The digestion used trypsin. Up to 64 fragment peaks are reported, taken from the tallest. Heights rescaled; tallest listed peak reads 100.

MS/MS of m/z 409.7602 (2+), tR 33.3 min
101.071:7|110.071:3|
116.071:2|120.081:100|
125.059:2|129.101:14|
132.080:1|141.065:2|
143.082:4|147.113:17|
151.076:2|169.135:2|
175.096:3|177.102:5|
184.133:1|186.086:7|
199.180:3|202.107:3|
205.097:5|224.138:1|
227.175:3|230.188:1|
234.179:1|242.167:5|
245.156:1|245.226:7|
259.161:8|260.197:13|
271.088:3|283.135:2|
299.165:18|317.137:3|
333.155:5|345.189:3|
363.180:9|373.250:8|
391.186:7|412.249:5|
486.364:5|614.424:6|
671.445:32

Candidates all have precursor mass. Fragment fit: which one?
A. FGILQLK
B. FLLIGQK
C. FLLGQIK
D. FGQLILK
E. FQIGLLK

Option D, FGQLILK. Matched ions (b and y): 5 for A, 2 for B, 3 for C, 7 for D and 3 for E.

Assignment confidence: 0.95
Matched peaks: 147.11 y1, 260.20 y2, 486.36 y4, 614.42 y5, 671.45 y6, 205.10 b2, 333.16 b3, 129.10 y1-18, 177.10 a2, 186.09 internal GQ, 199.18 internal LI-28, 227.18 internal LI, 101.07 imm. Q, 120.08 imm. F